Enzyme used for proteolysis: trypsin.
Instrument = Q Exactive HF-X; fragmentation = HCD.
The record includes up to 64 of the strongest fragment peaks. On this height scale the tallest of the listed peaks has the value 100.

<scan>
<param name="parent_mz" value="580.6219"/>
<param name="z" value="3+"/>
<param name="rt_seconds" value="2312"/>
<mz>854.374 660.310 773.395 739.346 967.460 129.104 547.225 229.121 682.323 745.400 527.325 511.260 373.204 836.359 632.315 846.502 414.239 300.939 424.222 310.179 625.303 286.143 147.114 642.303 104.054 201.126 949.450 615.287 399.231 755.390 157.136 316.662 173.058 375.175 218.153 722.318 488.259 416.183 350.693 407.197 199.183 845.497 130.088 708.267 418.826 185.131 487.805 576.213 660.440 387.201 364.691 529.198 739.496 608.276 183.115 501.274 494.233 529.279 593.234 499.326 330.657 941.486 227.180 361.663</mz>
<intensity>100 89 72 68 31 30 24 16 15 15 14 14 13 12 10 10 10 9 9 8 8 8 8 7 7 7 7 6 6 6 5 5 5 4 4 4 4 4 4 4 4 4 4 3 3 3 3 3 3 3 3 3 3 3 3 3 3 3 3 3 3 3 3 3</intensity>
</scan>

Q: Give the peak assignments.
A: y1+ (147.11), y2+ (310.18), y3+ (424.22), y4+ (511.26), y5+ (625.30), y6+ (682.32), y7+ (739.35), y8+ (854.37), y9+ (967.46), b3+ (375.18), b5+ (547.23), b6+ (660.31), b6++ (330.66), b7+ (773.40), b7++ (387.20), y1-H2O+ (129.10), y1-NH3+ (130.09), y3-NH3+ (407.20), y4-NH3+ (494.23), y5-NH3+ (608.28), y7-NH3+ (722.32), y7-NH3++ (361.66), y8-H2O+ (836.36), y9-H2O+ (949.45), b6-H2O+ (642.30), b7-H2O+ (755.39), a6+ (632.32), a7+ (745.40), int GD (173.06), int II-CO (199.18), int DI-CO (201.13), int II (227.18), int DI (229.12), int GDI (286.14), int GDII (399.23), int KGDI (414.24), int DKGD (416.18), M immonium (104.05)

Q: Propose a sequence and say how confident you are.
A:
1. MDKGDIIIDGGNSNYK	99%

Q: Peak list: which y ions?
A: y1, y2, y3, y4, y5, y6, y7, y8 and y9.

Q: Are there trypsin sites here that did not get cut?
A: 1, C-terminal to K3.